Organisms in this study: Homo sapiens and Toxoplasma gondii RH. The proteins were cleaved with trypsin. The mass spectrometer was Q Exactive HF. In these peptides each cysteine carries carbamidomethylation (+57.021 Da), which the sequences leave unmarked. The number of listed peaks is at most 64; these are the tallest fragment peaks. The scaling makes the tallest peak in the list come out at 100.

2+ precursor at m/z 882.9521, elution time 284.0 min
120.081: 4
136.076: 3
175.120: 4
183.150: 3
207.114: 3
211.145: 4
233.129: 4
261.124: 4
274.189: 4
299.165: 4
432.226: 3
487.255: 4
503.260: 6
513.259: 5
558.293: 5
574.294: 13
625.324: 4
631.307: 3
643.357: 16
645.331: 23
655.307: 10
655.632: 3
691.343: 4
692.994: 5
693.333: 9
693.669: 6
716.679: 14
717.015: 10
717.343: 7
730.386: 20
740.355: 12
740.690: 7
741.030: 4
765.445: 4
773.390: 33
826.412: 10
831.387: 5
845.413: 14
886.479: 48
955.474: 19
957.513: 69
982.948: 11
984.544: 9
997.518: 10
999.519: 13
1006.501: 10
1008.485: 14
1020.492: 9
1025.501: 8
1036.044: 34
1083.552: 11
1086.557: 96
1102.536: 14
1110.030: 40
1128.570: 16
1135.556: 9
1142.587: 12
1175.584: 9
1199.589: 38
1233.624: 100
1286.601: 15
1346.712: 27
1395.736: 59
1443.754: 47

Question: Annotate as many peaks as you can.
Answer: 175.120 is y1 +R, 432.226 is y3 +QE, 503.260 is y4 +A, 574.294 is y5 +A, 645.331 is y6 +A, 773.390 is y7 +Q, 886.479 is y8 +L, 957.513 is y9 +A, 1086.557 is y10 +E, 1233.624 is y11 +F, 1346.712 is y12 +L, 1443.754 is y13 +P, 207.114 is a2, 183.150 is int. PL-CO, 211.145 is int. PL, 487.255 is int. PLFE, 558.293 is int. PLFEA, 120.081 is imm F

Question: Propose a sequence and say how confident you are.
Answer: SFSPLFEALQAAAQER [firm]

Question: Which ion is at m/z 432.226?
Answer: At m/z 432.226 the ion is y3, which denotes the last 3 residues (QER), charge 1+.

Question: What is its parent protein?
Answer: Dynactin subunit 4 (BN1205_101340, B6K9R7, Toxoplasma gondii), residues 214 to 229.

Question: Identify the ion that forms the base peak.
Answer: The peak at m/z 1233.624 comes from y11, that is, the last 11 residues (FEALQAAAQER), charge 1+.

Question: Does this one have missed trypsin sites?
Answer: None present.